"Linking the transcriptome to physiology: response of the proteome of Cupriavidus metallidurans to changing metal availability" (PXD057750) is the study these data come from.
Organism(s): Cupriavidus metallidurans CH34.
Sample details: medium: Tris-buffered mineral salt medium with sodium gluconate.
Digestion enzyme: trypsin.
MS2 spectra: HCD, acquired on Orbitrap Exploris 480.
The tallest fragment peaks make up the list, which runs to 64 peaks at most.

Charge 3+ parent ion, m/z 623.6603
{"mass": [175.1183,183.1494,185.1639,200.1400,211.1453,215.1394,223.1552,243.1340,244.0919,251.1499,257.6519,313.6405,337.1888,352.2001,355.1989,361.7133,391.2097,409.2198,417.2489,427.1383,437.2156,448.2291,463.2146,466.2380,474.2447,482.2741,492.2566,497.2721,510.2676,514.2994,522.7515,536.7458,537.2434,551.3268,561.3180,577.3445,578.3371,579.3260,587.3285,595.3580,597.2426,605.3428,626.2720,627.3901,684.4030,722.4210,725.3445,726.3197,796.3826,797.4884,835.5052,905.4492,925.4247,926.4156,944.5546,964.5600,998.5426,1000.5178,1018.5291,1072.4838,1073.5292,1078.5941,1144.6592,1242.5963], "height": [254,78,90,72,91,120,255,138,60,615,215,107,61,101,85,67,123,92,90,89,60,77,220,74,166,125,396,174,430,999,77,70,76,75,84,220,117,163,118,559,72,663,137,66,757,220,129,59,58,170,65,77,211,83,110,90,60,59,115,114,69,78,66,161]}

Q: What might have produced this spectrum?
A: AKC(+57.02)EHVAEFLGIPLER
Estimated probability: 99%

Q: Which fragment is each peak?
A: 175.1183 y1; 417.2489 y3; 514.2994 y4; 257.6519 y4^2; 627.3901 y5; 684.4030 y6; 797.4884 y7; 944.5546 y8; 200.1400 b2; 626.2720 b5; 313.6405 b5^2; 725.3445 b6; 796.3826 b7; 925.4247 b8; 463.2146 b8^2; 1072.4838 b9; 536.7458 b9^2; 1242.5963 b11; 497.2721 y4-NH3; 427.1383 internal-C(+57.02)EH; 437.2156 internal-EHVA; 537.2434 b9^2+i

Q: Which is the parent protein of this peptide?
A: Proline--tRNA ligase (proS, Q1LIQ4), residues 261 to 276.

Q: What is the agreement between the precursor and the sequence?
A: Computed m/z 623.6611, giving -1.3 ppm error.

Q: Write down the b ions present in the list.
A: b2, b5, b6, b7, b8, b9 and b11.